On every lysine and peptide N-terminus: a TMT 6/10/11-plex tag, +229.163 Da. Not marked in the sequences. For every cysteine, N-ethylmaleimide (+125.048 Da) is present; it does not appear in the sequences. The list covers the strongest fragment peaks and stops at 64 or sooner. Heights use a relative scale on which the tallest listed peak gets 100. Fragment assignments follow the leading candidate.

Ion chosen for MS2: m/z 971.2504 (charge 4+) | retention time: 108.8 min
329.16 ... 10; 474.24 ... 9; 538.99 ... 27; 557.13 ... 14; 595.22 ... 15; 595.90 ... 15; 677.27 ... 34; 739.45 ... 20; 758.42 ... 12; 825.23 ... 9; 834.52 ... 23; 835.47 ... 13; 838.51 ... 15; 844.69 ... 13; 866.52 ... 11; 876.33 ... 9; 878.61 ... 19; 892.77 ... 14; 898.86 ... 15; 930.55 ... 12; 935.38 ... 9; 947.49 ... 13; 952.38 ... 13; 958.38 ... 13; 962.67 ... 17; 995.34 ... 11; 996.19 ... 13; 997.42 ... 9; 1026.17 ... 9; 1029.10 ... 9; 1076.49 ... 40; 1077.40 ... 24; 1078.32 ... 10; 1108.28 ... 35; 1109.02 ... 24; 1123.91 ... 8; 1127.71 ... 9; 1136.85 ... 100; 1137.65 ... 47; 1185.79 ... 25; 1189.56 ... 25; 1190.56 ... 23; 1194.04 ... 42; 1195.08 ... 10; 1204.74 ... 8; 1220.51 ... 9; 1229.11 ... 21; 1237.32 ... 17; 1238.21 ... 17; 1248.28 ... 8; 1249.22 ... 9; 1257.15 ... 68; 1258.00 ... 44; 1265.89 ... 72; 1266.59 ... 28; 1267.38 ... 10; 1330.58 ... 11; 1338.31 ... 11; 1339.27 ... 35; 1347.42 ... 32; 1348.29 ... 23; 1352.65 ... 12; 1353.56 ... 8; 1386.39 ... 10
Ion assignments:
y13^2	878.61
y17^2	1108.28
y18^2	1136.85
y19^2	1194.04
y20^2	1237.32
y21^2	1265.89
y22^2	1347.42
b1	329.16
b6	876.33
b7	947.49
b8	1076.49
b9	1189.56
b10	1352.65
y8^2 or b3	557.13
b8 iso1	1077.40
b9 iso1	1190.56
b10 iso1	1353.56
Putative peptide: VPMN[Deamidated]GFAELYGSNGPQSFTVEQWGTPDKLPR
Conf.: 0.80
Not ruled out: nothing close
Precursor neutral mass: 3880.972 Da

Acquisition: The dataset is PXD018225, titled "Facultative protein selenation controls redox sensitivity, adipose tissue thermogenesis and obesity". The sample is from Mus musculus. Digestion enzyme: trypsin. For these measurements the instrument was LTQ Orbitrap Velos and fragmentation was done by CID. Fragments were measured at unit resolution, so match them within 0.5 m/z.